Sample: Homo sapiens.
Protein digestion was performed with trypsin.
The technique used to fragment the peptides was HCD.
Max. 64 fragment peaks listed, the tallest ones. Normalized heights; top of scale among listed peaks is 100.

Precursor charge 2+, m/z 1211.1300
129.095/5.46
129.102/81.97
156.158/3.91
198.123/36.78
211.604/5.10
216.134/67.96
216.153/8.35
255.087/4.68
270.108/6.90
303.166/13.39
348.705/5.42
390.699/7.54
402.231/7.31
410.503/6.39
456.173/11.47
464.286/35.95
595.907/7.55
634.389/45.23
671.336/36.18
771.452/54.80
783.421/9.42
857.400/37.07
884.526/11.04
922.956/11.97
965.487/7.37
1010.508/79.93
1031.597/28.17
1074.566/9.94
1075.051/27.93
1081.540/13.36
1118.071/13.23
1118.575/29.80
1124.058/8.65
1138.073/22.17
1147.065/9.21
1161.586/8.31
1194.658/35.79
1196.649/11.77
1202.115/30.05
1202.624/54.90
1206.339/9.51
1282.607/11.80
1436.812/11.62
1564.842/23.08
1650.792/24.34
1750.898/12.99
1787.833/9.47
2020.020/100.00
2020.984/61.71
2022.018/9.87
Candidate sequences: {"VSSKPGDADQEIYFIHGLFGIK": "99%"}
Explained intensity: 81%
Source protein: PI-PLC X domain-containing protein 2 (PLCXD2, Q0VAA5)
Protein positions: 117-138
Peaks accounted for:
129.102 y1-H2O+
198.123 internal-SK-H2O
216.134 internal-SK
270.108 internal-PGD
303.166 internal-SSK
402.231 b4+
456.173 internal-PGDAD
464.286 y4+
634.389 y6+
671.336 b7+
771.452 y7+
857.400 b9+
884.526 y8+
922.956 b17++
1010.508 y18++
1031.597 y9+
1074.566 y19++
1081.540 b20++
1118.071 y20++
1118.575 y20++ 13C
1138.073 b21++
1161.586 y21++
1194.658 y10+
1202.115 precursor-H2O++
1202.624 precursor-NH3++
1436.812 y12+
1564.842 y13+
1650.792 b15+
1750.898 y15+
1787.833 b16+
2020.020 y18+